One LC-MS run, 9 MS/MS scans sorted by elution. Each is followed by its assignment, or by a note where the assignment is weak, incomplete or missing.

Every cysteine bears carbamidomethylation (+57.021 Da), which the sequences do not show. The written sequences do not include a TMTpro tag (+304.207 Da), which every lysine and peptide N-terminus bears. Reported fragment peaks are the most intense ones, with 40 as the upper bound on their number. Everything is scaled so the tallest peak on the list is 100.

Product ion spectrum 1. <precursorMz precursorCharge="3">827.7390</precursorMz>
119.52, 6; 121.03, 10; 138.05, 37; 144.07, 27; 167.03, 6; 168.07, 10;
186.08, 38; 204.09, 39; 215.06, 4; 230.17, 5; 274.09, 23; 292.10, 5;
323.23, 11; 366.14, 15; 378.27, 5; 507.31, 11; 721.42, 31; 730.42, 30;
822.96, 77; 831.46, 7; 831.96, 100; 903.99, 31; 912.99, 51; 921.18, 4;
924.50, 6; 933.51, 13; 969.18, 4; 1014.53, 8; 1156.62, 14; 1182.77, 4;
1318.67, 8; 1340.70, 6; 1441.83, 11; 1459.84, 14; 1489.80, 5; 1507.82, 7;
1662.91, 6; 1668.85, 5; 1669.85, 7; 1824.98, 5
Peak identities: no ion series assigned
Possible identities: unknown
Observed mass: 2480.195 Da

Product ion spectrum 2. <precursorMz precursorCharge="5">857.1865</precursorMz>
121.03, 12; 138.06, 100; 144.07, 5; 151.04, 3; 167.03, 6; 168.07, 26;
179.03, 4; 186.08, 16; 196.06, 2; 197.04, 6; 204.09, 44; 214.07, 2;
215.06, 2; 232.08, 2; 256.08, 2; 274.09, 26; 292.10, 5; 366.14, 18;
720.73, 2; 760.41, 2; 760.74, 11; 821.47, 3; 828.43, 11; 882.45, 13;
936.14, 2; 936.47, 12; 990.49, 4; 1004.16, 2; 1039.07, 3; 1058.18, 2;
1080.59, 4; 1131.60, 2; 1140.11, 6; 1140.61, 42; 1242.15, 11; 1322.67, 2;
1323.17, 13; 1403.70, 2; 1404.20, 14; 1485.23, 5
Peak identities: no ion series assigned
Possible identities: no confident match
Observed mass: 4280.896 Da

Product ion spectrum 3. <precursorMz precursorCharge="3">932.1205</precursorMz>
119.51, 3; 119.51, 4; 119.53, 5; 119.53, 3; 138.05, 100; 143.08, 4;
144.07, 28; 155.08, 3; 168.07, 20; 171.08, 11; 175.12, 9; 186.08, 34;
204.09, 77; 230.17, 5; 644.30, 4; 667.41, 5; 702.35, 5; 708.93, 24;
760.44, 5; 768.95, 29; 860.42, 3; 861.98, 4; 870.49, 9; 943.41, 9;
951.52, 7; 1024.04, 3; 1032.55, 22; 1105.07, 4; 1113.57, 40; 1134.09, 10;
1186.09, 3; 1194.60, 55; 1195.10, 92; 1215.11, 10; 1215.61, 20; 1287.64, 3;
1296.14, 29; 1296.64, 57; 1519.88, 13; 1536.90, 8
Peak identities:
HexNAc fragment oxonium 138.05
HexNAc fragment oxonium 144.07
HexNAc-2H2O oxonium 168.07
y1+ 175.12
HexNAc-H2O oxonium 186.08
HexNAc oxonium 204.09
Y0++ 667.41
y7+ 760.44
Y1++ 768.95
Y2++ 870.49
Y3++ 951.52
Y4++ 1032.55
Y5++ 1113.57
Y1+ 1536.90
Possible identities:
#1 RIN[+1460.5288]LTIGSR - fairly high, 90%
Modifications: an N-glycan of composition HexNAc4Hex4 on N3; Error: -1.9 ppm; Observed mass: 2793.340 Da

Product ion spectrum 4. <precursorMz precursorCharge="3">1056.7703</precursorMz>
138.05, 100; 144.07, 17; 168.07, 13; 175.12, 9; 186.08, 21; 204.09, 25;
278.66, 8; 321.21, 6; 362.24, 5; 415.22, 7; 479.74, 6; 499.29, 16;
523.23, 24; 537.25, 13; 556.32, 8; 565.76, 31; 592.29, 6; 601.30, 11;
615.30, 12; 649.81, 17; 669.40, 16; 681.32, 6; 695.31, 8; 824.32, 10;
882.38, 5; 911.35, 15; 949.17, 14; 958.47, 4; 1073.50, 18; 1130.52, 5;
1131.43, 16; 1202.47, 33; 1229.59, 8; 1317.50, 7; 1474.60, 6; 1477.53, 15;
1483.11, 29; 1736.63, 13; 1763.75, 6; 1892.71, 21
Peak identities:
HexNAc fragment oxonium 138.05
HexNAc fragment oxonium 144.07
HexNAc-2H2O oxonium 168.07
y1+ 175.12
HexNAc-H2O oxonium 186.08
HexNAc oxonium 204.09
b3++ 278.66
b1+ 362.24
b5++ 415.22
b6++ 479.74
b2+ 499.29
y4+ 523.23
b7++ 537.25
b3+ 556.32
b8++ 565.76
b9++ 615.30
b4+ 669.40
b10++ 695.31
y7+ 824.32
b13++ 882.38
y8+ 911.35
b6+ 958.47
b7+ 1073.50
b8+ 1130.52
y10+ 1131.43
y11+ 1202.47
b9+ 1229.59
y12+ 1317.50
y13+ 1477.53
Y0++ 1483.11
y15+ 1736.63
b13+ 1763.75
y17+ 1892.71
Possible identities:
#1 GHGLCEDGVCVCDAGYSGEDCSTR with O-linked sugar of composition HexNAc1 (+203.079 Da); the site is not settled - fairly high, 90%
Observed mass: 3167.289 Da

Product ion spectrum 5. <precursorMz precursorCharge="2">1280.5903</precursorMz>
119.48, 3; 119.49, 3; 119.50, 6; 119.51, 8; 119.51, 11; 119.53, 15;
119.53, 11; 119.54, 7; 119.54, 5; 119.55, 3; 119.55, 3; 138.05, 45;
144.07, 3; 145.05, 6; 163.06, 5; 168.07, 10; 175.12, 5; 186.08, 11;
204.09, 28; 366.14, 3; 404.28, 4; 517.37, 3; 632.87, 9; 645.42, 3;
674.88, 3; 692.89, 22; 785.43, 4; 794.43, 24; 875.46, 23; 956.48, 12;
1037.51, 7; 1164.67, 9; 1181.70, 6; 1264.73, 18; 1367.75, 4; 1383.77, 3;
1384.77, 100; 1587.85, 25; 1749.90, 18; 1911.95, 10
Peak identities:
HexNAc fragment oxonium 138.05
HexNAc fragment oxonium 144.07
HexNAc-2H2O oxonium 168.07
y1+ 175.12
HexNAc-H2O oxonium 186.08
HexNAc oxonium 204.09
HexHexNAc oxonium 366.14
b1+ 404.28
b2+ 517.37
b3+ 645.42
Y1++ 692.89
Y2++ 794.43
Y3++ 875.46
Y4++ 956.48
Y5++ 1037.51
Y0+ 1181.70
Y1+ 1384.77
Y2+ 1587.85
Y3+ 1749.90
Y4+ 1911.95
Possible identities:
#1 VIQTFN[+1378.4757]R - fairly high, 90%
Modifications: an N-glycan of composition HexNAc2Hex6 on N6; Error: +0.6 ppm; Observed mass: 2559.166 Da

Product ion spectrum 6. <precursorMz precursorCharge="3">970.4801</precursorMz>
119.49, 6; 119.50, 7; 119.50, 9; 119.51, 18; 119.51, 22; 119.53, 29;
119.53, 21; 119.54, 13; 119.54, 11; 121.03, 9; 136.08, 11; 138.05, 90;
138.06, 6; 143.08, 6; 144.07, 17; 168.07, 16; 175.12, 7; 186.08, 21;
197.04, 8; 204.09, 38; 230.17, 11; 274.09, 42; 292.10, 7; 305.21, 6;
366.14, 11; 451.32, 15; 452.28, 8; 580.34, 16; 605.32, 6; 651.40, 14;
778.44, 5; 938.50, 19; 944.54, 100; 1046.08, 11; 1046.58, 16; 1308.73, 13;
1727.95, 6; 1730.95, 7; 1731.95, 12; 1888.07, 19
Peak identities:
HexNAc fragment oxonium 138.05
HexNAc fragment oxonium 144.07
HexNAc-2H2O oxonium 168.07
HexNAc-H2O oxonium 186.08
HexNAc oxonium 204.09
NeuAc-H2O oxonium 274.09
NeuAc oxonium 292.10
tag ion 305.21
HexHexNAc oxonium 366.14
y1+ 451.32
b1+ 452.28
b2+ 580.34
y3+ 651.40
b4+ 778.44
Y0++ 944.54
Y1++ 1046.08
Y1++ isotope 1046.58
b10+ 1308.73
Y0+ 1888.07
Possible identities:
#1 FQPTTSTGIAEK + O-linked sugar of composition HexNAc2Hex2NeuAc1 (+1021.360 Da) (site open) - fairly high, 90%
Observed mass: 2908.418 Da

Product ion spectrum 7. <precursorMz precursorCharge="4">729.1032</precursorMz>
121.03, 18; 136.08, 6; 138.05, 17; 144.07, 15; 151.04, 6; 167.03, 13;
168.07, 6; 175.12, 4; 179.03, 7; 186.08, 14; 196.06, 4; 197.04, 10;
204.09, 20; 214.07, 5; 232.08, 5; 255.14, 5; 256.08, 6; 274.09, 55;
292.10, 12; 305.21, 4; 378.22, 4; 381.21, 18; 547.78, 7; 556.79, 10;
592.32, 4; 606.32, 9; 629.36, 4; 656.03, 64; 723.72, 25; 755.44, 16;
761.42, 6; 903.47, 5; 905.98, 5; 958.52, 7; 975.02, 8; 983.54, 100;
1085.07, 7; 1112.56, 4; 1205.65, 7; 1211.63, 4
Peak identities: no ion series assigned
Possible identities: unknown
Observed mass: 2912.384 Da

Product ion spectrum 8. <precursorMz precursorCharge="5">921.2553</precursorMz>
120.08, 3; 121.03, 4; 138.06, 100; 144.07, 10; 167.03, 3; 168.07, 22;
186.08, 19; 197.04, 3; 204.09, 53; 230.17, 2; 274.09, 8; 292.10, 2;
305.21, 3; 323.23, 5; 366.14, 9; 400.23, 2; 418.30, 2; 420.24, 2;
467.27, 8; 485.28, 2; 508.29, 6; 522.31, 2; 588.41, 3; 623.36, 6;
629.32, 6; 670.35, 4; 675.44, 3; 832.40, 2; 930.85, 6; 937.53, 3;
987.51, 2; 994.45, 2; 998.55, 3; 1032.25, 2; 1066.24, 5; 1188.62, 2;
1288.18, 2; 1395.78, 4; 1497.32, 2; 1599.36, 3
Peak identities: no ion series assigned
Possible identities: unknown
Observed mass: 4601.240 Da

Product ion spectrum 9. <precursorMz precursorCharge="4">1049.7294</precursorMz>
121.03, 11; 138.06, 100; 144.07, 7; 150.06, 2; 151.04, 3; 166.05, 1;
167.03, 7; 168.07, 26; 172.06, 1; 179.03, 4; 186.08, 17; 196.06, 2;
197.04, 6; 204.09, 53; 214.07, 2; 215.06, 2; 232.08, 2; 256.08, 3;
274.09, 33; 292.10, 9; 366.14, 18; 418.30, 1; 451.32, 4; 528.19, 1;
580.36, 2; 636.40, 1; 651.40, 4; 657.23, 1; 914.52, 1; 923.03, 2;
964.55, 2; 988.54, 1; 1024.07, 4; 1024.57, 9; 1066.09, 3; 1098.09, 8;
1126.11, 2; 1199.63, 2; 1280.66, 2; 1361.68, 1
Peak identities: no ion series assigned
Possible identities: no reliable match
Observed mass: 4194.888 Da

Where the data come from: Organism(s): Homo sapiens. Conditions of this sample: material: aortic valve leaflet; extract: guanidine HCl extract, glycopeptide enriched (HILIC-Z); multiplexed groups: control valve, noncalcified and calcified regions of diseased valve, pooled reference. Enzyme: trypsin. Acquired on Orbitrap Ascend with HCD.